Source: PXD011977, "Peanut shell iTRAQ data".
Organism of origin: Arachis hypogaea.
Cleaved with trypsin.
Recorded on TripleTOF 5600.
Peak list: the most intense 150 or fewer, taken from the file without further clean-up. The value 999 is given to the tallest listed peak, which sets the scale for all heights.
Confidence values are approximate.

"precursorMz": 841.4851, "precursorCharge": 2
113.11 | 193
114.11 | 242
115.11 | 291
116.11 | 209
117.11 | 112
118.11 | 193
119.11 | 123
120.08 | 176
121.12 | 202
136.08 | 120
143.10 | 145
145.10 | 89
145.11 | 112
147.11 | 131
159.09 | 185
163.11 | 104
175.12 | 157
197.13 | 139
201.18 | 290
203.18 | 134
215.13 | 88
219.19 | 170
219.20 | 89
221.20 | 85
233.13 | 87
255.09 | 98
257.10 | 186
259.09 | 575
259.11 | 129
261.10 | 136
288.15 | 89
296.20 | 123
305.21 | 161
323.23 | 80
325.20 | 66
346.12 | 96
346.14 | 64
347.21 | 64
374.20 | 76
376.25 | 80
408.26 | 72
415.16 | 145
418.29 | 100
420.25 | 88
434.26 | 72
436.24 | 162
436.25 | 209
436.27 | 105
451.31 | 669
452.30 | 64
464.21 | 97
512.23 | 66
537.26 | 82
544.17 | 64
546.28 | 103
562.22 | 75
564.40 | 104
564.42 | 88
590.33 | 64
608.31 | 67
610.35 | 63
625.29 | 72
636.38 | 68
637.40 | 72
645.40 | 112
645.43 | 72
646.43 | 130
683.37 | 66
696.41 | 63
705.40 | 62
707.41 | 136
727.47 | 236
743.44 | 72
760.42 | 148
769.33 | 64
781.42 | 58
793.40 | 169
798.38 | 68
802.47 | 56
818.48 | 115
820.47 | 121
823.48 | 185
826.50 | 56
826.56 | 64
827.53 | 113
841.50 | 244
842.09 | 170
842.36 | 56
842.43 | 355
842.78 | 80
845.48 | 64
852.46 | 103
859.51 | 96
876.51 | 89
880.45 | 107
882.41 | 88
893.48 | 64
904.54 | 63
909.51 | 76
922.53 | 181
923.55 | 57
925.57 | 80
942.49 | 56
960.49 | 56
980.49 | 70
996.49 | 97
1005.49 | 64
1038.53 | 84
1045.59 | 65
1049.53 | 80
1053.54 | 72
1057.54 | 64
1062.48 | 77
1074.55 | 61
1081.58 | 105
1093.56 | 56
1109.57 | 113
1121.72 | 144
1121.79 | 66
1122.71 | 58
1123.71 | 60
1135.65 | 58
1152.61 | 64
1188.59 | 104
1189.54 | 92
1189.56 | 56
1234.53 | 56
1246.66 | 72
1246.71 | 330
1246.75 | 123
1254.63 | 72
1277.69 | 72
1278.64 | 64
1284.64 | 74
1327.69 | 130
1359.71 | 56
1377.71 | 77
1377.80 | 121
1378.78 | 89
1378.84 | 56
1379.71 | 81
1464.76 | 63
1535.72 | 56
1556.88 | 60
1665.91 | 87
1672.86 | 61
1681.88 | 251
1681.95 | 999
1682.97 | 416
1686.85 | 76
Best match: (itraq8)-MPNIVWWK(itraq8) - good, 95%
Mods: an iTRAQ 8-plex tag on the N-terminus and an iTRAQ 8-plex tag on K8; Monoisotopic mass: 1680.9635 Da; Mass error: -4.7 ppm; Share of listed intensity explained: 20%; Bonds covered: 5 of 7; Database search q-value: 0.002; Order not fixed by the main ion series: P2-I4
Fragment annotation: 113.11 reporter, 114.11 reporter, 115.11 reporter, 116.11 reporter, 117.11 reporter, 118.11 reporter, 119.11 reporter, 159.09 W immonium, 408.26 a1, 436.25 b1, 451.31 y1, 637.40 y2, 760.42 b4, 823.48 y3, 859.51 b5, 904.54 y4-H2O, 922.53 y4, 1045.59 b6, 1246.71 y7